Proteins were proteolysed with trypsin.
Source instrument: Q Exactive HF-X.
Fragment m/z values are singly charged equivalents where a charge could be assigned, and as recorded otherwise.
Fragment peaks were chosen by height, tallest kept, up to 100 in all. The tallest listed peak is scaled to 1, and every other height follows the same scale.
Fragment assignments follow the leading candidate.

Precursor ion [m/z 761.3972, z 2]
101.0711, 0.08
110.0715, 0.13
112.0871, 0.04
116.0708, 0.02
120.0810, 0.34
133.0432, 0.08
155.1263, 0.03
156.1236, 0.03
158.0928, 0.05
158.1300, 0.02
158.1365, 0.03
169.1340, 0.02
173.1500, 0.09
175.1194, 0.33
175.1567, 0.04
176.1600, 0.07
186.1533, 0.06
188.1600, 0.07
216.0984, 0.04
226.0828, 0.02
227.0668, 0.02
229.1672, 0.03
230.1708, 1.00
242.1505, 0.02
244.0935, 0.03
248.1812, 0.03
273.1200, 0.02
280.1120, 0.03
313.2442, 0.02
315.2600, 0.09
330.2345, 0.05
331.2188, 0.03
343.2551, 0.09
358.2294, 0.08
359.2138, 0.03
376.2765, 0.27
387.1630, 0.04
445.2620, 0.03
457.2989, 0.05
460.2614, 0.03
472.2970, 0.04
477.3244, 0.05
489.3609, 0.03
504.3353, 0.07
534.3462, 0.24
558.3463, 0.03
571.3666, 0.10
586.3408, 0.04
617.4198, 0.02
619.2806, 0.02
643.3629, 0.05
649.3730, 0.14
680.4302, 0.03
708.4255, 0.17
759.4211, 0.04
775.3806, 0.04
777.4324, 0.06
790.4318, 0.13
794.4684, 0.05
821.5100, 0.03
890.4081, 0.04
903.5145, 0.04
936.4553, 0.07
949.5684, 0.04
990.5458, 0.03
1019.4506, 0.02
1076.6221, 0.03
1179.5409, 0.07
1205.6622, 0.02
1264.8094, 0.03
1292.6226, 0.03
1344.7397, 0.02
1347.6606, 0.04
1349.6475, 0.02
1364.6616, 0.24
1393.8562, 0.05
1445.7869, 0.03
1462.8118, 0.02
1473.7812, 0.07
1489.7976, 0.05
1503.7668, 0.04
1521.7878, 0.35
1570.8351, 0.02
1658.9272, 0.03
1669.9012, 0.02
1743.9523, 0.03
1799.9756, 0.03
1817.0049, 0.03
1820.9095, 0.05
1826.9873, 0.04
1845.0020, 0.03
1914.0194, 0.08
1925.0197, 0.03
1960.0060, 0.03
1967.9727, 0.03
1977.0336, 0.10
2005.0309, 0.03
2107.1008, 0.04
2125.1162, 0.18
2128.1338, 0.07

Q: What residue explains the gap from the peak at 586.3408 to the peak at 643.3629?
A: The step is 57.0221; glycine (G) has residue mass 57.0215 and matches it.

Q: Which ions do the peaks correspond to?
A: 175.1194 (y1) | 619.2806 (y5) | 936.4553 (y8) | 1179.5409 (y10) | 343.2551 (b1) | 457.2989 (b2) | 586.3408 (b3) | 643.3629 (b4) | 790.4318 (b5) | 903.5145 (b6) | 990.5458 (b7) | 158.0928 (y1-NH3) | 273.1200 (y2-NH3) | 387.1630 (y3-NH3) | 315.2600 (a1) | 558.3463 (a3) | 1521.7878 (p) | 101.0711 (immonium Q) | 112.0871 (immonium R-NH3) | 120.0810 (immonium F) | 230.1708 (whole tag)

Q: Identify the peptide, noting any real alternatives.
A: [+229.1629]-LNEGFISQNDR
Assignment confidence: 0.99

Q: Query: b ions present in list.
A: b1, b2, b3, b4, b5, b6 and b7.

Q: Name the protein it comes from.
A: Inositol 1,4,5-trisphosphate-gated calcium channel ITPR3 (ITPR3, Q14573), residues 459 to 469.